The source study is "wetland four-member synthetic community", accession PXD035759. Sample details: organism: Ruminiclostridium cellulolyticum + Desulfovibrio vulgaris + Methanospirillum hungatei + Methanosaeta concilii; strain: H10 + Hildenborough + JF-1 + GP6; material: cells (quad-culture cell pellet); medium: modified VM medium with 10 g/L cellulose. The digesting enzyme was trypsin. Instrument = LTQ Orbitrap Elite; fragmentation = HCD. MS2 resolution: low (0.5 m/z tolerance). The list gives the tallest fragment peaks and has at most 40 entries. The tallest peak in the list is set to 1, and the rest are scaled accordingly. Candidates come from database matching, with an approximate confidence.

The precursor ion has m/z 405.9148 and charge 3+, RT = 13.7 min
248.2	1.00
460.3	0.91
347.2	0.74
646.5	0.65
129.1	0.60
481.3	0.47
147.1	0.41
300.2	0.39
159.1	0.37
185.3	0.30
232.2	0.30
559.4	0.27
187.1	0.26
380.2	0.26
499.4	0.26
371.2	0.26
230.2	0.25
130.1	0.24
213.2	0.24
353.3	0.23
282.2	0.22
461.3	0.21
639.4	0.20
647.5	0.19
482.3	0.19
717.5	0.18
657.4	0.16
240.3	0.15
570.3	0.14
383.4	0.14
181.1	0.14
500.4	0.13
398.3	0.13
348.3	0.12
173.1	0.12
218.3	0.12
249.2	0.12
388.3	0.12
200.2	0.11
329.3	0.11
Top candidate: KAPTTASVIVTK (confidence 0.99)
Modifications: none
Elemental formula: C54H98N14O17
Calculated monoisotopic mass: 1214.7234 Da
Share of listed intensity explained: 62%
Cleavages seen: 9 of 11
Protein match: NLP/P60 protein (Ccel_0747, B8I7W8)
Location: 43-54
Protein's organism: Ruminiclostridium cellulolyticum
Measured neutral mass: 1214.723 Da
Residues whose order the peaks leave open: K1-A2, P3-T4
Fragment annotation: 129.1 is y1-18 | 147.1 is y1 | 200.2 is b2 | 248.2 is y2 | 329.3 is b7(2+) or y3-18 | 347.2 is y3 | 380.2 is b4-18 | 398.3 is b4 | 460.3 is y4 | 461.3 is y4 isotope | 481.3 is b5-18 | 499.4 is b5 | 559.4 is y5 | 570.3 is b6 | 639.4 is b7-18 | 646.5 is y6 | 647.5 is y6 isotope | 657.4 is b7 | 717.5 is y7